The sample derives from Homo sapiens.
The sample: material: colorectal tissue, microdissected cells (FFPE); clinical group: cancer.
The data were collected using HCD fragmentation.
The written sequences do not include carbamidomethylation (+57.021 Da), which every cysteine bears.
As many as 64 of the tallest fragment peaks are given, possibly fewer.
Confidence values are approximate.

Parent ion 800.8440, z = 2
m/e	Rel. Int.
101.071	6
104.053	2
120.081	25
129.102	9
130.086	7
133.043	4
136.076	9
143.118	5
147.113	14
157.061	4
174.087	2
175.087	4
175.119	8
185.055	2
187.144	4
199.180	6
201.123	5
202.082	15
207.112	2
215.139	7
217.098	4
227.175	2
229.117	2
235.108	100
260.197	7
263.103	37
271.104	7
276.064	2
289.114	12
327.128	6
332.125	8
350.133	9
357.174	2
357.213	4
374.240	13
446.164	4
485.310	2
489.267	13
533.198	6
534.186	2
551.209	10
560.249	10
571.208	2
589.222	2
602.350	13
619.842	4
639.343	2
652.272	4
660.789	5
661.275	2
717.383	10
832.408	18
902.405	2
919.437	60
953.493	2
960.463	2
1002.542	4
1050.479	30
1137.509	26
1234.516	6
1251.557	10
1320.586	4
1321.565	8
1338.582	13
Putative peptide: DFSNSMSDDLDNLK
Reliability: very high, 99%
Elemental formula: C65H101N17O28S; Calculated monoisotopic mass: 1599.6723 Da; Mass error: +0.7 ppm; Share of listed intensity explained: 83%; Precursor neutral mass: 1599.673 Da; Residues the ladder does not order: D1-F2
Annotation: 104.05 immonium M, 120.08 immonium F, 129.10 y1-H2O, 130.09 y1-NH3, 147.11 y1, 174.09 int. SN-CO, 201.12 int. DL-CO, 202.08 int. SN, 229.12 int. DL, 235.11 a2, 260.20 y2, 263.10 b2, 271.10 int. SNS-H2O, 289.11 int. SNS, 332.13 b3-H2O, 350.13 b3, 357.21 y3-NH3, 374.24 y3, 446.16 b4-H2O, 489.27 y4, 533.20 b5-H2O, 534.19 b5-NH3, 551.21 b5, 560.25 y10-H2O²⁺, 602.35 y5, 660.79 y12-H2O²⁺, 717.38 y6, 832.41 y7, 902.41 y8-NH3, 919.44 y8, 1050.48 y9, 1137.51 y10, 1234.52 y11-NH3, 1251.56 y11, 1321.57 y12-NH3, 1338.58 y12